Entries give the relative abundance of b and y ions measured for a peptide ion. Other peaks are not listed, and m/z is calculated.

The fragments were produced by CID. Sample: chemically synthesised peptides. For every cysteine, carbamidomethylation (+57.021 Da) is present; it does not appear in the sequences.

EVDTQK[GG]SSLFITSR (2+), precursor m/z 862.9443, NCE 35
mz=1550.770 RelativeIntensity=1 ann=b13
mz=1496.770 RelativeIntensity=1 ann=y12
mz=1463.738 RelativeIntensity=2 ann=b12
mz=1381.743 RelativeIntensity=2 ann=y11
mz=1362.690 RelativeIntensity=10 ann=b11
mz=1280.696 RelativeIntensity=4 ann=y10
mz=1249.606 RelativeIntensity=5 ann=b10
mz=1152.637 RelativeIntensity=20 ann=y9
mz=1102.537 RelativeIntensity=7 ann=b9
mz=989.453 RelativeIntensity=1 ann=b8
mz=910.499 RelativeIntensity=39 ann=y8
mz=902.421 RelativeIntensity=3 ann=b7
mz=823.467 RelativeIntensity=18 ann=y7
mz=815.389 RelativeIntensity=8 ann=b6
mz=798.423 RelativeIntensity=5 ann=y13^2
mz=748.889 RelativeIntensity=100 ann=y12^2
mz=736.435 RelativeIntensity=9 ann=y6
mz=732.372 RelativeIntensity=2 ann=b12^2
mz=691.375 RelativeIntensity=24 ann=y11^2
mz=640.852 RelativeIntensity=3 ann=y10^2
mz=623.351 RelativeIntensity=31 ann=y5
mz=576.822 RelativeIntensity=2 ann=y9^2
mz=573.251 RelativeIntensity=3 ann=b5
mz=476.283 RelativeIntensity=17 ann=y4
mz=445.193 RelativeIntensity=1 ann=b4
mz=363.199 RelativeIntensity=25 ann=y3
mz=262.151 RelativeIntensity=3 ann=y2

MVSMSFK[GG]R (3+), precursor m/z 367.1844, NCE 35
mz=782.398 RelativeIntensity=2 ann=y5
mz=651.357 RelativeIntensity=25 ann=y4
mz=564.325 RelativeIntensity=7 ann=y3
mz=536.221 RelativeIntensity=2 ann=b5
mz=484.753 RelativeIntensity=49 ann=y7^2
mz=449.189 RelativeIntensity=2 ann=b4
mz=435.219 RelativeIntensity=100 ann=y6^2
mz=417.257 RelativeIntensity=14 ann=y2
mz=391.703 RelativeIntensity=6 ann=y5^2
mz=326.182 RelativeIntensity=9 ann=y4^2
mz=318.148 RelativeIntensity=2 ann=b3
mz=282.666 RelativeIntensity=6 ann=y3^2
mz=231.116 RelativeIntensity=28 ann=b2
mz=209.132 RelativeIntensity=2 ann=y2^2
mz=175.119 RelativeIntensity=5 ann=y1

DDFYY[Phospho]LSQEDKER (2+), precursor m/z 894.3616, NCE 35
mz=1613.604 RelativeIntensity=14 ann=b12
mz=1557.662 RelativeIntensity=2 ann=y11
mz=1484.562 RelativeIntensity=4 ann=b11
mz=1410.594 RelativeIntensity=12 ann=y10
mz=1356.467 RelativeIntensity=4 ann=b10
mz=1247.530 RelativeIntensity=52 ann=y9
mz=1241.440 RelativeIntensity=14 ann=b9
mz=1112.397 RelativeIntensity=12 ann=b8
mz=1004.501 RelativeIntensity=98 ann=y8
mz=984.339 RelativeIntensity=16 ann=b7
mz=897.307 RelativeIntensity=8 ann=b6
mz=891.417 RelativeIntensity=1 ann=y7
mz=836.848 RelativeIntensity=100 ann=y12^2
mz=804.385 RelativeIntensity=62 ann=y6
mz=784.223 RelativeIntensity=52 ann=b5
mz=779.335 RelativeIntensity=97 ann=y11^2
mz=742.784 RelativeIntensity=11 ann=b11^2
mz=705.800 RelativeIntensity=53 ann=y10^2
mz=676.326 RelativeIntensity=38 ann=y5
mz=624.269 RelativeIntensity=13 ann=y9^2
mz=547.283 RelativeIntensity=50 ann=y4
mz=541.193 RelativeIntensity=11 ann=b4
mz=502.754 RelativeIntensity=8 ann=y8^2
mz=446.212 RelativeIntensity=3 ann=y7^2
mz=432.257 RelativeIntensity=79 ann=y3
mz=378.130 RelativeIntensity=13 ann=b3
mz=304.162 RelativeIntensity=8 ann=y2

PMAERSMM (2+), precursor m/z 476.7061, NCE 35
mz=855.352 RelativeIntensity=21 ann=y7
mz=803.354 RelativeIntensity=14 ann=b7
mz=724.312 RelativeIntensity=100 ann=y6
mz=672.313 RelativeIntensity=3 ann=b6
mz=653.275 RelativeIntensity=12 ann=y5
mz=585.281 RelativeIntensity=3 ann=b5
mz=524.232 RelativeIntensity=6 ann=y4
mz=429.180 RelativeIntensity=3 ann=b4
mz=428.180 RelativeIntensity=2 ann=y7^2
mz=402.181 RelativeIntensity=22 ann=b7^2
mz=336.660 RelativeIntensity=4 ann=b6^2
mz=300.138 RelativeIntensity=5 ann=b3
mz=293.144 RelativeIntensity=1 ann=b5^2
mz=281.099 RelativeIntensity=2 ann=y2
mz=229.101 RelativeIntensity=19 ann=b2
mz=150.058 RelativeIntensity=4 ann=y1

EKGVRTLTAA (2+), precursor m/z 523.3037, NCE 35
mz=885.515 RelativeIntensity=7 ann=b8
mz=788.462 RelativeIntensity=100 ann=y8
mz=784.468 RelativeIntensity=21 ann=b7
mz=731.441 RelativeIntensity=6 ann=y7
mz=671.383 RelativeIntensity=3 ann=b6
mz=632.373 RelativeIntensity=19 ann=y6
mz=570.336 RelativeIntensity=7 ann=b5
mz=478.780 RelativeIntensity=94 ann=b9^2
mz=476.271 RelativeIntensity=9 ann=y5
mz=458.782 RelativeIntensity=44 ann=y9^2
mz=443.261 RelativeIntensity=19 ann=b8^2
mz=414.235 RelativeIntensity=12 ann=b4
mz=394.735 RelativeIntensity=4 ann=y8^2
mz=375.224 RelativeIntensity=1 ann=y4
mz=315.166 RelativeIntensity=1 ann=b3
mz=262.140 RelativeIntensity=12 ann=y3
mz=258.145 RelativeIntensity=6 ann=b2
mz=161.092 RelativeIntensity=6 ann=y2

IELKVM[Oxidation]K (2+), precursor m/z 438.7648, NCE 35
mz=763.438 RelativeIntensity=12 ann=y6
mz=730.417 RelativeIntensity=3 ann=b6
mz=634.396 RelativeIntensity=100 ann=y5
mz=583.381 RelativeIntensity=2 ann=b5
mz=521.312 RelativeIntensity=9 ann=y4
mz=393.217 RelativeIntensity=1 ann=y3
mz=382.223 RelativeIntensity=1 ann=y6^2
mz=356.218 RelativeIntensity=3 ann=b3
mz=294.148 RelativeIntensity=5 ann=y2
mz=243.134 RelativeIntensity=43 ann=b2
mz=147.113 RelativeIntensity=2 ann=y1

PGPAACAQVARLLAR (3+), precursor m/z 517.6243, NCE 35
mz=727.406 RelativeIntensity=100 ann=y14^2
mz=699.462 RelativeIntensity=49 ann=y6
mz=698.896 RelativeIntensity=55 ann=y13^2
mz=650.369 RelativeIntensity=37 ann=y12^2
mz=614.851 RelativeIntensity=39 ann=y11^2
mz=579.332 RelativeIntensity=37 ann=y10^2
mz=499.317 RelativeIntensity=14 ann=y9^2
mz=463.798 RelativeIntensity=2 ann=y8^2
mz=394.208 RelativeIntensity=6 ann=b5
mz=323.171 RelativeIntensity=4 ann=b4
mz=155.081 RelativeIntensity=4 ann=b2